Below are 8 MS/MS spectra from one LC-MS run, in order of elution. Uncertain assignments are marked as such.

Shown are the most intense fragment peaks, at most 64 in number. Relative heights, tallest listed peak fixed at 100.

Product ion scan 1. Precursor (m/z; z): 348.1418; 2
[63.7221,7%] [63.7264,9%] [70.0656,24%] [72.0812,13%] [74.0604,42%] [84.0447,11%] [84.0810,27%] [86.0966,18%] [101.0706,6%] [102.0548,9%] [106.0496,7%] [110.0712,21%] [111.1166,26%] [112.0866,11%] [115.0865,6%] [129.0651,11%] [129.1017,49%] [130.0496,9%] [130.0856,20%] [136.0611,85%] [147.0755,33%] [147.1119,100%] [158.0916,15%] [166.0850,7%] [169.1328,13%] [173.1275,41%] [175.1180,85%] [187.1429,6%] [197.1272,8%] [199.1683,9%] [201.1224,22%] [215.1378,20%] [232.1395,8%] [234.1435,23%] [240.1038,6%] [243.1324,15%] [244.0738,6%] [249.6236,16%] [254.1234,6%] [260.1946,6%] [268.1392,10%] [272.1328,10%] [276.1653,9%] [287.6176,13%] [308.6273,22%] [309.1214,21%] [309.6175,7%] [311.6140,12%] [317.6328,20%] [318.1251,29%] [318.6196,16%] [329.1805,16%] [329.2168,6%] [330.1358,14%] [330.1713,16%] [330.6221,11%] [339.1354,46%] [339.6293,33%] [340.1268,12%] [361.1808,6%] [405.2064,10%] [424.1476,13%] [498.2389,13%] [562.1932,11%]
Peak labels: none
Peptide call: unidentified

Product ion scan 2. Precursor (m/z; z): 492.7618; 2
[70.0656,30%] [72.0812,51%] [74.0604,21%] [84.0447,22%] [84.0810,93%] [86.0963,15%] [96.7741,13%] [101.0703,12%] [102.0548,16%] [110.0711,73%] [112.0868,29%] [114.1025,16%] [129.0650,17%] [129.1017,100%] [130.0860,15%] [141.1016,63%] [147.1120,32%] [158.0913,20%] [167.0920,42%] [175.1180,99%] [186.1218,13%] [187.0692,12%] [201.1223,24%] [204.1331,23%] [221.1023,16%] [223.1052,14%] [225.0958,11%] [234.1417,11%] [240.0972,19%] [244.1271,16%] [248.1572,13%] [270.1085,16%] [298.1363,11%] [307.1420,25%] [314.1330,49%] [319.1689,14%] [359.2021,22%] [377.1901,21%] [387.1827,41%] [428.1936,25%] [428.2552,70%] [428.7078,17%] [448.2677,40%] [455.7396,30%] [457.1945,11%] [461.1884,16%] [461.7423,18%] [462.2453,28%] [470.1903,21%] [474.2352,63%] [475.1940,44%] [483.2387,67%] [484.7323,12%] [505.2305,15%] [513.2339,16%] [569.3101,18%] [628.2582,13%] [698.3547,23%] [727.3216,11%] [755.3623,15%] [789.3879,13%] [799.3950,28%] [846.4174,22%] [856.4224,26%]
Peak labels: none
Peptide call: unidentified

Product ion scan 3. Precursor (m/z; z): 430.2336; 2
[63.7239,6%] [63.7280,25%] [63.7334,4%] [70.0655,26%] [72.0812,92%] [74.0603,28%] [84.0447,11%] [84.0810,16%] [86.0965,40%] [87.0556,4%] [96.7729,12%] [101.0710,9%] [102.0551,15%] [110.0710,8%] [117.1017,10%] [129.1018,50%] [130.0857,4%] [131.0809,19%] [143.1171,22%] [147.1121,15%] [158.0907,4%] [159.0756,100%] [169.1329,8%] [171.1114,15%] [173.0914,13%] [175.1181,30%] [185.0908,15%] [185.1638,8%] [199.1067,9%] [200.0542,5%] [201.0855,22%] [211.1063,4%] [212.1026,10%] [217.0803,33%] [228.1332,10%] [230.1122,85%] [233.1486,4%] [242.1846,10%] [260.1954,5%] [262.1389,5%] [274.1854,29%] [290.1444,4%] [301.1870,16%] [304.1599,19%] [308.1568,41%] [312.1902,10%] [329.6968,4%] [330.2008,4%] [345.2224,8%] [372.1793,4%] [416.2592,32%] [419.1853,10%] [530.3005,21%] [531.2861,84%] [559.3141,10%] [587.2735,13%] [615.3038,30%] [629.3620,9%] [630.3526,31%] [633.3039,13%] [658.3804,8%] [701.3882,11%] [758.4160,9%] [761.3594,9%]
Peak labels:
| m/z | ion |
|---|---|
| 159.0756 | b2+ |
| 72.0812 | V immonium |
| 230.1122 | b3+ |
| 531.2861 | y5+ |
| 86.0965 | L/I immonium |
| 630.3526 | y6+ |
| 175.1181 | y1+ |
| 74.0603 | a1+ |
| 143.1171 | AV-CO internal |
| 131.0809 | a2+ |
| 171.1114 | AV internal |
| 701.3882 | y7+ |
| 228.1332 | GAV internal |
| 212.1026 | b3-H2O+ |
| 758.4160 | y8+ |
| 158.0907 | y1-NH3+ |
| 290.1444 | y2+ |
Peptide call: TGAVAIGDR
Conf.: probable, 90%
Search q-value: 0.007

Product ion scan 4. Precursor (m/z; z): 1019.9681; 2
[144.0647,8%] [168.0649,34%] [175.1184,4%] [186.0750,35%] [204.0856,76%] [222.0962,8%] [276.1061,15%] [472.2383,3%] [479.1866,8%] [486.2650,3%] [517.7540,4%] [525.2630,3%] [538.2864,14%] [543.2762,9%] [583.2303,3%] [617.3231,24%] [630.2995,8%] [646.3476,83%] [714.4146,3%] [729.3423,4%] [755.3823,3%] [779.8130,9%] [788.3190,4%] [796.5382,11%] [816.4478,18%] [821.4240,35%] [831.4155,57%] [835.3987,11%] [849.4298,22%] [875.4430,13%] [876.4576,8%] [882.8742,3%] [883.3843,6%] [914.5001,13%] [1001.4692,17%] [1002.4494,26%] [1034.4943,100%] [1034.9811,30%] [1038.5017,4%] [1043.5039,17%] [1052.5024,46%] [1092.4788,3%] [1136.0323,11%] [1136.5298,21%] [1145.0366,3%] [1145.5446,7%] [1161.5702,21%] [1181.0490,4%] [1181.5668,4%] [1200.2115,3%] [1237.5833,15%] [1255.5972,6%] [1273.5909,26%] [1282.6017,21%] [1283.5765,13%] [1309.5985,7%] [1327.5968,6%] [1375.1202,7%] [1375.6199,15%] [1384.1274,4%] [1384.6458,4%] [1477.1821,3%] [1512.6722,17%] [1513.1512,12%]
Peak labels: none
Peptide call: no reliable match

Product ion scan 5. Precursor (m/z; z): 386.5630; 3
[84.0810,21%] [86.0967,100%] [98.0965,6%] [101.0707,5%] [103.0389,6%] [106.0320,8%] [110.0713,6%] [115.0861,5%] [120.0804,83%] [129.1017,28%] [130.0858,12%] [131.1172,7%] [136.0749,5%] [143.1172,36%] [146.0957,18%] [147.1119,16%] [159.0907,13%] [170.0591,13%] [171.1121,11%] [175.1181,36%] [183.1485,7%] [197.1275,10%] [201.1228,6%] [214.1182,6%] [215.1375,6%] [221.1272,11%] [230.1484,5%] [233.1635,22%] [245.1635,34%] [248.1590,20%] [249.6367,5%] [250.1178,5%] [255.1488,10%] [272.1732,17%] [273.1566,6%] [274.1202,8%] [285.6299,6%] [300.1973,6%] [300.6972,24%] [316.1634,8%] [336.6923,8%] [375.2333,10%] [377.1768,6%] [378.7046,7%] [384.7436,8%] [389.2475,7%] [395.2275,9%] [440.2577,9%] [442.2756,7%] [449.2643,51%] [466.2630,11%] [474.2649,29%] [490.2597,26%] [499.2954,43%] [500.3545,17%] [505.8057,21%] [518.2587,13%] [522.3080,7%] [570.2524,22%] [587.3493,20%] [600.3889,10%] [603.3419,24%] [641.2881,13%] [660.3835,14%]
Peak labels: none
Peptide call: no peptide assigned

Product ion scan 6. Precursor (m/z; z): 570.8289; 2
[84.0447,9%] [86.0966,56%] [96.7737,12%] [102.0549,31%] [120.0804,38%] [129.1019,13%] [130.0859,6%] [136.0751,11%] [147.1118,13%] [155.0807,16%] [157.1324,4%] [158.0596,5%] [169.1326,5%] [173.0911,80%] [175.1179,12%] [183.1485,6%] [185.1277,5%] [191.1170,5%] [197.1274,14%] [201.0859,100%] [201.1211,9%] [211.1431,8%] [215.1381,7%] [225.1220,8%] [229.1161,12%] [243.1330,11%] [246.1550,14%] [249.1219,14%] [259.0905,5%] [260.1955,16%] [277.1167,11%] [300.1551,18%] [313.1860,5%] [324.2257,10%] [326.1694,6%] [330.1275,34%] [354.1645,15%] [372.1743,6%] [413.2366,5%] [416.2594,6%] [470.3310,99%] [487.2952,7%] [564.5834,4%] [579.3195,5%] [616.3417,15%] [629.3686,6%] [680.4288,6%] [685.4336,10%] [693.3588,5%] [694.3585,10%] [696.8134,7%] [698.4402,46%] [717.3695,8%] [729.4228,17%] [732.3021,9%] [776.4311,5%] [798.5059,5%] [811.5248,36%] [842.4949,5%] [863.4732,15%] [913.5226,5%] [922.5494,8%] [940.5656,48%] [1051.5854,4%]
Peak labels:
| m/z | ion |
|---|---|
| 201.0859 | b2+ |
| 470.3310 | y4+ |
| 173.0911 | a2+ |
| 86.0966 | L/I immonium |
| 940.5656 | y8+ |
| 698.4402 | y6+ |
| 811.5248 | y7+ |
| 330.1275 | b3+ |
| 102.0549 | E immonium |
| 260.1955 | y2+ |
| 354.1645 | EEL-H2O internal |
| 197.1274 | VP internal |
| 147.1118 | y1+ |
| 129.1019 | y1-H2O+ |
| 229.1161 | EV internal |
| 243.1330 | EL internal |
| 324.2257 | PLL internal |
| 201.1211 | EV-CO internal |
| 84.0447 | E-H2O immonium |
| 225.1220 | EL-H2O internal |
| 211.1431 | PL internal |
| 922.5494 | y8-H2O+ |
| 215.1381 | EL-CO internal |
| 680.4288 | y6-H2O+ |
| 326.1694 | EVP internal |
| 372.1743 | EEL internal |
| 130.0859 | y1-NH3+ |
| 183.1485 | PL-CO internal |
| 259.0905 | EE internal |
| 169.1326 | VP-CO internal |
Peptide call: AEELEVPLLK
Conf.: probable, 95%
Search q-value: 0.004

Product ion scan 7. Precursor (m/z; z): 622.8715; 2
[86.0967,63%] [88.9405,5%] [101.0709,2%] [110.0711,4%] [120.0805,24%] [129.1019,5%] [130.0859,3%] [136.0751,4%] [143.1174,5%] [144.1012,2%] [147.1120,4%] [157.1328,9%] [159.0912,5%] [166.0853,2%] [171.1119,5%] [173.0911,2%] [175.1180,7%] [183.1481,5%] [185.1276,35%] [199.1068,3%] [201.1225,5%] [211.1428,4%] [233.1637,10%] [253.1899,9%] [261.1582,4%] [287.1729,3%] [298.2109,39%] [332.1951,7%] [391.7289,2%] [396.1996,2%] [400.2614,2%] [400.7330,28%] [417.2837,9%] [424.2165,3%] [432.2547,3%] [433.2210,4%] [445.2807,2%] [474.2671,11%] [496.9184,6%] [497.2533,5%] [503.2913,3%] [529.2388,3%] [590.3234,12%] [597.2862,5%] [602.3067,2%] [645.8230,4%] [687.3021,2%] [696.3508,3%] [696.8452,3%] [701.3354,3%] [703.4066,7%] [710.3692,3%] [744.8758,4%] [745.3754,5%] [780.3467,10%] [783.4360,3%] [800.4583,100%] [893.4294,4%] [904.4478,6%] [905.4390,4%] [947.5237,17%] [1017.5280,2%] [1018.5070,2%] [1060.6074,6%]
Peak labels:
| m/z | ion |
|---|---|
| 800.4583 | y8+ |
| 86.0967 | L/I immonium |
| 298.2109 | b3+ |
| 185.1276 | b2+ |
| 400.7330 | y8++ |
| 120.0805 | F immonium |
| 947.5237 | y9+ |
| 590.3234 | y6+ |
| 474.2671 | y9++ |
| 233.1637 | LF-CO internal |
| 417.2837 | a4+ |
| 157.1328 | a2+ |
| 703.4066 | y7+ |
| 175.1180 | y1+ |
| 332.1951 | ALF internal |
| 1060.6074 | y10+ |
| 183.1481 | PL-CO internal |
| 201.1225 | LS internal |
| 211.1428 | PL internal |
| 261.1582 | LF internal |
| 783.4360 | y8-NH3+ |
| 503.2913 | y5+ |
| 432.2547 | y4+ |
| 445.2807 | b4+ |
| 391.7289 | y8-H2O++ |
Peptide call: IALFPLSAGSIR
Conf.: favoured, 65%
Competing matches: LALFPLSAGSIR (outside chance, 30%)

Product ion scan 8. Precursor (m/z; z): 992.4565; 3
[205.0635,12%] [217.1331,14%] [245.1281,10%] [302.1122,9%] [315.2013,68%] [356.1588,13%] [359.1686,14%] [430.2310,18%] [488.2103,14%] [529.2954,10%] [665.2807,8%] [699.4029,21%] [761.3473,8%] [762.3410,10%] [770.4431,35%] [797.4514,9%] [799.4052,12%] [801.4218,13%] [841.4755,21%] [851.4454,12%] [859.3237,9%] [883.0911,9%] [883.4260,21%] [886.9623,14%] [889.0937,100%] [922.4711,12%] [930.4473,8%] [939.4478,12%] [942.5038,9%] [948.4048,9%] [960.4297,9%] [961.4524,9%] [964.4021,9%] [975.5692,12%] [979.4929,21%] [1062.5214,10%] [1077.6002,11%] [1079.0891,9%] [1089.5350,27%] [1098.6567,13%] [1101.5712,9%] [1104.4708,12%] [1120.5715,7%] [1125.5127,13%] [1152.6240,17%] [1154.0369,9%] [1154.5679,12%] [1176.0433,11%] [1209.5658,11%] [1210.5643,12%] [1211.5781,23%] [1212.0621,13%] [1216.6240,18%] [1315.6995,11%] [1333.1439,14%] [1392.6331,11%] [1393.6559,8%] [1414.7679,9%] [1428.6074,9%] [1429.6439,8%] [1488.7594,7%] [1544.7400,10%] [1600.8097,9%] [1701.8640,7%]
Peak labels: none
Peptide call: unknown

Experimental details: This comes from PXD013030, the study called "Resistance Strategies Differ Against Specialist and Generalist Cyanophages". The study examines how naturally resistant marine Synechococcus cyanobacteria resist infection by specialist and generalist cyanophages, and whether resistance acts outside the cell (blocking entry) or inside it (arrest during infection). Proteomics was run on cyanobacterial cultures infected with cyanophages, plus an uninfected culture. The proteins were cleaved with trypsin. Instrument = Q Exactive; fragmentation = HCD.